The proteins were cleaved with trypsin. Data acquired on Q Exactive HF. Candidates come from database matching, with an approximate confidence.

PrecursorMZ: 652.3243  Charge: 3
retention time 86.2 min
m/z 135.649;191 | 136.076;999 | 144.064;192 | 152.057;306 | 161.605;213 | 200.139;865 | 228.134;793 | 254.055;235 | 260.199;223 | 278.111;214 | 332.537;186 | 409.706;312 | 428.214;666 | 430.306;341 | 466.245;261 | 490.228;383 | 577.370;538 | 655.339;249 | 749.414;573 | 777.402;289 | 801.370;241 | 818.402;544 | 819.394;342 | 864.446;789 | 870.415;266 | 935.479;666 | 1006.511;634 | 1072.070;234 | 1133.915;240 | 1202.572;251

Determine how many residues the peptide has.
Length: 17 residues.

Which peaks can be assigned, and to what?
136.08,imm. Y
200.14,a2
228.13,b2
260.20,y2
278.11,int. NY
428.21,b4
430.31,y3
490.23,int. GDFK[Acetyl]
577.37,y4
655.34,b6
749.41,y6
801.37,b7-NH3
818.40,b7
864.45,y7
935.48,y8
1006.51,y9

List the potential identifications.
NLEAINYMAADGDFK[Acetyl]IK, probability 0.99